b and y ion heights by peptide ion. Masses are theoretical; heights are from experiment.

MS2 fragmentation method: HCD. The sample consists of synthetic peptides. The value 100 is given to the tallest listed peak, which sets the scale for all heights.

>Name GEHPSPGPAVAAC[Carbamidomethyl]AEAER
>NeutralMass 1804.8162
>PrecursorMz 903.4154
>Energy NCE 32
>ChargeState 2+
质荷比	相对强度 (%)	归属
175.119	10.0	y1
324.130	80.0	b3
375.199	6.0	y3
421.183	3.0	b4
504.241	3.0	y4
508.215	26.0	b5
572.774	10.0	y11++
575.278	3.0	y5
605.268	2.0	b6
649.812	48.0	y13++
662.289	4.0	b7
693.328	7.0	y14++
735.309	5.0	y6
741.854	23.0	y15++
806.346	7.0	y7
810.383	15.0	y16++
877.383	26.0	y8
929.448	4.0	b10
976.452	7.0	y9
1000.485	2.0	b11
1071.522	3.0	b12
1144.542	12.0	y11
1201.563	11.0	y12
1298.616	74.0	y13
1302.590	3.0	b14
1385.648	22.0	y14
1431.632	3.0	b15
1482.701	100.0	y15
1631.712	3.0	b17
$$$$

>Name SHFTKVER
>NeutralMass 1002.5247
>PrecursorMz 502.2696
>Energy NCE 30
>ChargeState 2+
质荷比	相对强度 (%)	归属
175.119	13.0	y1
225.098	99.0	b2
304.162	2.0	y2
372.167	23.0	b3
390.224	3.0	y6++
403.230	6.0	y3
458.754	29.0	y7++
473.214	3.0	b4
531.325	9.0	y4
601.309	1.0	b5
632.373	43.0	y5
779.441	100.0	y6
829.420	3.0	b7
$$$$

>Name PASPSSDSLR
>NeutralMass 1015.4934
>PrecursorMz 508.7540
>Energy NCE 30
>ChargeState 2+
质荷比	相对强度 (%)	归属
169.097	66.0	b2
175.119	6.0	y1
256.129	54.0	b3
375.235	19.0	y3
381.193	22.0	y7++
424.709	20.0	y8++
490.262	3.0	y4
577.294	7.0	y5
642.273	2.0	b7
664.326	17.0	y6
761.379	100.0	y7
848.411	88.0	y8
919.448	43.0	y9
$$$$

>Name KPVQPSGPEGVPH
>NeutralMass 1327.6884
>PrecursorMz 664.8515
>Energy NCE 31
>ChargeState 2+
质荷比	相对强度 (%)	归属
156.077	13.0	y1
226.155	4.0	b2
253.130	100.0	y2
325.223	5.0	b3
409.219	3.0	y4
453.282	5.0	b4
489.256	3.0	b10++
538.790	2.0	b11++
587.317	2.0	b12++
600.804	6.0	y12++
694.388	3.0	b7
876.421	17.0	y9
920.484	3.0	b9
977.505	9.0	b10
1004.480	2.0	y10
1076.573	72.0	b11
1103.548	3.0	y11
1200.601	3.0	y12
$$$$

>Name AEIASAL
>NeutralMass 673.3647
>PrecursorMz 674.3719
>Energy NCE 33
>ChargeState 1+
质荷比	相对强度 (%)	归属
132.102	4.0	y1
201.087	100.0	b2
203.139	23.0	y2
290.171	12.0	y3
314.171	93.0	b3
361.208	8.0	y4
385.208	24.0	b4
472.240	9.0	b5
474.292	4.0	y5
543.277	6.0	b6
$$$$

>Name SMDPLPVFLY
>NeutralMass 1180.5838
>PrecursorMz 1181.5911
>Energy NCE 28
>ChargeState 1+
质荷比	相对强度 (%)	归属
219.080	1.0	b2
295.165	3.0	y2
334.107	12.0	b3
431.159	27.0	b4
442.234	14.0	y3
544.244	22.0	b5
638.355	100.0	y5
641.296	7.0	b6
740.365	20.0	b7
751.439	2.0	y6
848.492	10.0	y7
887.433	19.0	b8
963.519	2.0	y8
1000.517	14.0	b9
$$$$

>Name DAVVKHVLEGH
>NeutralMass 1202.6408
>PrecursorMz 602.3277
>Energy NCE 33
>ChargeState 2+
质荷比	相对强度 (%)	归属
156.077	100.0	y1
187.071	17.0	b2
213.098	26.0	y2
286.140	34.0	b3
342.141	8.0	y3
346.180	5.0	y6++
385.208	5.0	b4
410.227	5.0	y7++
455.225	12.0	y4
459.761	8.0	y8++
509.296	8.0	y9++
544.814	7.0	y10++
554.293	8.0	y5
691.352	19.0	y6
749.430	5.0	b7
819.447	12.0	y7
862.515	4.0	b8
918.516	9.0	y8
991.557	3.0	b9
1048.579	4.0	b10
$$$$

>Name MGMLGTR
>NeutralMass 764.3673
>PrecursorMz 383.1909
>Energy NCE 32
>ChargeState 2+
质荷比	相对强度 (%)	归属
175.119	13.0	y1
189.069	27.0	b2
276.167	2.0	y2
320.110	7.0	b3
333.188	35.0	y3
446.272	44.0	y4
577.313	23.0	y5
634.334	100.0	y6
$$$$

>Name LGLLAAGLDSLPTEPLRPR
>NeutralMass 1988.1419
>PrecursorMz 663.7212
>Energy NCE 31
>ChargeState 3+
质荷比	相对强度 (%)	归属
171.113	8.0	b2
175.119	1.0	y1
272.172	3.0	y2
284.197	32.0	b3
319.708	1.0	y5++
397.281	2.0	b4
468.318	3.0	b5
483.280	11.0	y8++
539.355	2.0	b6
539.822	2.0	y9++
583.338	32.0	y10++
638.410	8.0	y5
640.852	14.0	y11++
697.394	9.0	y12++
725.904	59.0	y13++
761.423	76.0	y14++
796.941	100.0	y15++
853.483	38.0	y16++
910.025	5.0	y17++
938.536	15.0	y18++
965.553	8.0	y8
$$$$

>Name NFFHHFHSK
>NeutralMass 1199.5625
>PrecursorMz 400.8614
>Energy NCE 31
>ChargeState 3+
质荷比	相对强度 (%)	归属
147.113	25.0	y1
186.106	3.0	y3++
234.145	46.0	y2
259.640	14.0	y4++
262.119	8.0	b2
328.169	31.0	y5++
371.204	47.0	y3
396.699	100.0	y6++
409.187	3.0	b3
470.233	52.0	y7++
518.272	40.0	y4
543.767	21.0	y8++
655.331	73.0	y5
792.390	14.0	y6
$$$$